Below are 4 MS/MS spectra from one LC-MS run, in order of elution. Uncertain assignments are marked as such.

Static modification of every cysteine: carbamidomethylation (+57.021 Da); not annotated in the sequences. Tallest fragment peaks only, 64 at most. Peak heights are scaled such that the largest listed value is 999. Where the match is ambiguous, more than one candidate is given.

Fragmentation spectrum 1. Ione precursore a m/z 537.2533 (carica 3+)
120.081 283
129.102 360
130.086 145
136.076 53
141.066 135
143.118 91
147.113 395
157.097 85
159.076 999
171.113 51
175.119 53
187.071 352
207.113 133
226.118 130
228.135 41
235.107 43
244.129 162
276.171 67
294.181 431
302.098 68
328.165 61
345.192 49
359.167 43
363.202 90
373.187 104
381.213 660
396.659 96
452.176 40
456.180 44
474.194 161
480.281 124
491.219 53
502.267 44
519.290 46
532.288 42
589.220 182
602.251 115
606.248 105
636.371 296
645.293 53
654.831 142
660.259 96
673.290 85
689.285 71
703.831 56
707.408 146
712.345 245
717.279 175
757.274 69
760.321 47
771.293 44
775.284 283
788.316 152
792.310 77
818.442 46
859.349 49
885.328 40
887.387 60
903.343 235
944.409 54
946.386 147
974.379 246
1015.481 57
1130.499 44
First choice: DADSRN[Deamidated]DQAVGVSFK
Confidence: confident
Other candidates: none found
Peak assignments:
120.08: imm. F
129.10: y1-H2O
130.09: y1-NH3
143.12: internal AV-CO
147.11: y1
157.10: internal VG
159.08: a2
171.11: internal AV
187.07: b2
207.11: internal SF-CO
226.12: internal GVS-H2O
228.14: internal AVG
235.11: internal SF
244.13: internal GVS
276.17: y2-H2O
294.18: y2
302.10: b3
359.17: internal DSR
363.20: y3-H2O
381.21: y3
452.18: b8++
474.19: internal DSRN[Deamidated]
480.28: y4
519.29: y5-H2O
636.37: y6
654.83: y12++
660.26: b6
703.83: y13-NH3++
707.41: y7
712.35: y13++
757.27: b7-H2O
775.28: b7
818.44: y8-NH3
885.33: b8-H2O
903.34: b8
946.39: a9
974.38: b9

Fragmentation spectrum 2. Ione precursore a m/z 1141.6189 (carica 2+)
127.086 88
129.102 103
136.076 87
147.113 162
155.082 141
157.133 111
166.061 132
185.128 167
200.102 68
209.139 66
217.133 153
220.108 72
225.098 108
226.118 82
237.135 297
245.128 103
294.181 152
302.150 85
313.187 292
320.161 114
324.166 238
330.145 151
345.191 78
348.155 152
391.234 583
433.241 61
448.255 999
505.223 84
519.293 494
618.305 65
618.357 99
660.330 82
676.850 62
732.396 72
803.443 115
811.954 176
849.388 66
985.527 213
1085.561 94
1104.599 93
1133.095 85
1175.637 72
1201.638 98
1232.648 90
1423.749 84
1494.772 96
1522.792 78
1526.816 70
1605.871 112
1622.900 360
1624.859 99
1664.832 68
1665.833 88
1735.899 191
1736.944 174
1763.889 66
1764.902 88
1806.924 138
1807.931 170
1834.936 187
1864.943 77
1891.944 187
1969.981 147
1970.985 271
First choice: IAQPSYPPARPASTLNVAGPFK
Confidence: confident
Other candidates: none found
Peak assignments:
127.09: internal GP-CO
129.10: y1-H2O
136.08: imm. Y
147.11: y1
155.08: internal GP
157.13: a2
185.13: b2
200.10: internal AQ
217.13: internal PF-CO
226.12: internal QP
245.13: internal PF
294.18: y2
302.15: internal GPF
313.19: b3
330.15: internal PSY-H2O
348.16: internal PSY
391.23: y3
448.26: y4
519.29: y5
618.36: y6
660.33: b6
732.40: y7
803.44: y16-NH3++
811.95: y16++
985.53: y19++
1104.60: y11
1133.10: prec-NH3++
1232.65: b12-NH3
1605.87: y16-NH3
1622.90: y16

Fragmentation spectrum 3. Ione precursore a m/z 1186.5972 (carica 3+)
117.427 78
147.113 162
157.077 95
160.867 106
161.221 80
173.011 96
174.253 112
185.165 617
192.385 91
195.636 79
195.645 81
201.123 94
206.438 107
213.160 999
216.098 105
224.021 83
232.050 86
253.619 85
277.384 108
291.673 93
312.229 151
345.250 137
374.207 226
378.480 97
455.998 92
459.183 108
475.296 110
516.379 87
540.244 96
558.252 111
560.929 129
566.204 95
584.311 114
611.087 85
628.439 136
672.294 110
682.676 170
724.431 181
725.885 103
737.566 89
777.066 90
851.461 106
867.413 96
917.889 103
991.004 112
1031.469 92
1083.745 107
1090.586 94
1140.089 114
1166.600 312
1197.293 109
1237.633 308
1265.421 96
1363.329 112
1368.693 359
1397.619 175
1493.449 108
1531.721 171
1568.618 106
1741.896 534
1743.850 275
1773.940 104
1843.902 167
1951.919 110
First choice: VLVTNGANVNAQSQN[Deamidated]GFTPLYMAAQENHLEVVK
Confidence: doubtful
Other candidates: VLVTN[Deamidated]GANVNAQSQNGFTPLYMAAQENHLEVVK, doubtful; VLVTNGAN[Deamidated]VNAQSQNGFTPLYMAAQENHLEVVK, doubtful; VLVTNGANVN[Deamidated]AQSQNGFTPLYMAAQENHLEVVK, doubtful
The peaks do not settle the modification site.
Peak assignments for the first candidate:
147.11: y1
185.17: a2
213.16: b2
312.23: b3
345.25: y3
374.21: internal PLY
459.18: internal QSQN[Deamidated]
724.43: y6
851.46: b9-NH3
1166.60: y10
1237.63: y11
1368.69: y12
1741.90: y15

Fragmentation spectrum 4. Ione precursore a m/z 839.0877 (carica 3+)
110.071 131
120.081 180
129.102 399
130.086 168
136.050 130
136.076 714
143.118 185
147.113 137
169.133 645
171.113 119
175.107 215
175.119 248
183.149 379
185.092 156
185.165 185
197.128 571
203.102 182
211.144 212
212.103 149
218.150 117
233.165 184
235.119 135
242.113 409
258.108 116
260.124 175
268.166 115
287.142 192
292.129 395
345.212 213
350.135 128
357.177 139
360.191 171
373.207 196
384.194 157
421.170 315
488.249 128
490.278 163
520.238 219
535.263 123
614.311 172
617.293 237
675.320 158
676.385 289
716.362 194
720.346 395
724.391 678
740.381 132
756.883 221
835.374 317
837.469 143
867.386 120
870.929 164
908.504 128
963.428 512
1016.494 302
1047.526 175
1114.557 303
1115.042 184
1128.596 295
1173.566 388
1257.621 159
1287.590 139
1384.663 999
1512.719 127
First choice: [Carbamyl]-MLPVYQEVKPNPLQDANLCSR
Confidence: confident
Other candidates: none found
Peak assignments:
136.08: imm. Y
175.12: y1
357.18: internal QEV
360.19: internal PVY
421.17: internal YQE
488.25: internal PVYQ
520.24: internal VYQE
535.26: y4
617.29: internal PVYQE
716.36: internal PVYQEV
720.35: y6
756.88: y13++
835.37: y7
870.93: y15++
963.43: y8
1016.49: y17++
1047.53: b18++
1114.56: y19++
1173.57: y10
1287.59: y11
1384.66: y12

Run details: The origin of the sample is Homo sapiens. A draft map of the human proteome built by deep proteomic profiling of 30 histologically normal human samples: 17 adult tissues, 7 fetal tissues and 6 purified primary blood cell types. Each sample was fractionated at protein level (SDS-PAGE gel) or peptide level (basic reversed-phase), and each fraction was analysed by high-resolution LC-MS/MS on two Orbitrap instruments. Proteins from tissues or cells fractionated by SDS-PAGE (gel bands) or tryptic peptides fractionated by basic pH reversed-phase chromatography; fractions analysed by LC-MS/MS on LTQ Orbitrap Velos or Elite with high-resolution MS and MS/MS. Sample details: clinical group: histologically normal; time: adult; material: prostate; extract: basic reversed-phase peptide fractionation; method: basic reversed-phase fractionation, LTQ Orbitrap Elite; fraction: 20. The peptides result from digestion with trypsin. These are HCD spectra.